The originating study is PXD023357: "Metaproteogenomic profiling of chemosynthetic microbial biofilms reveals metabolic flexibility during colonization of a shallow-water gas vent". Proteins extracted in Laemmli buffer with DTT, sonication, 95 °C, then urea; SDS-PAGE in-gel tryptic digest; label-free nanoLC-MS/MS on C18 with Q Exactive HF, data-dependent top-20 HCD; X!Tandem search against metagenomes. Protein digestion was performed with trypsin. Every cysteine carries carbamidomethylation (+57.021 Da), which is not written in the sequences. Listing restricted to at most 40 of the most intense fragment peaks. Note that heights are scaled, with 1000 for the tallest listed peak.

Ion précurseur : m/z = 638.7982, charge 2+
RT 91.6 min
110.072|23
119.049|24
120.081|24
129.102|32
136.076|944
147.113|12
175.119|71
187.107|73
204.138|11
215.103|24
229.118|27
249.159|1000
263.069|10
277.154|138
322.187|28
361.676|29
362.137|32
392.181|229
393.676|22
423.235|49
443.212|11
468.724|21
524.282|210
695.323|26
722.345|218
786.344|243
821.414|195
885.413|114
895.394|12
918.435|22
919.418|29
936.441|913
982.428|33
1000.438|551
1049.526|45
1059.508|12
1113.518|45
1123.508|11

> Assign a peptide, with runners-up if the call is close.
YIDVM[Oxidation]DTTFR [very strong]

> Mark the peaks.
immonium F = 120.081, immonium Y = 136.076, y1 = 175.119, internal DV-CO = 187.107, internal DV = 215.103, internal ID = 229.118, a2 = 249.159, internal M[Oxidation]D = 263.069, b2 = 277.154, y2 = 322.187, y6-CH4SO++ = 361.676, internal DVM[Oxidation] = 362.137, b3 = 392.181, y6++ = 393.676, y3 = 423.235, y7++ = 443.212, y4 = 524.282, y6-CH4SO = 722.345, y6 = 786.344, y7-CH4SO = 821.414, y7 = 885.413, y8-CH4SO = 936.441, y8-H2O = 982.428, y8 = 1000.438, y9-CH4SO = 1049.526, y9 = 1113.518

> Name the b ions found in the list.
b2 and b3.

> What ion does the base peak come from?
At m/z 249.159 the ion is a2, which denotes the first 2 residues (YI), charge 1+, minus CO.

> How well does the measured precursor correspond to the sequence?
Taking 638.7975 as the calculated m/z, the error equals +1.0 ppm.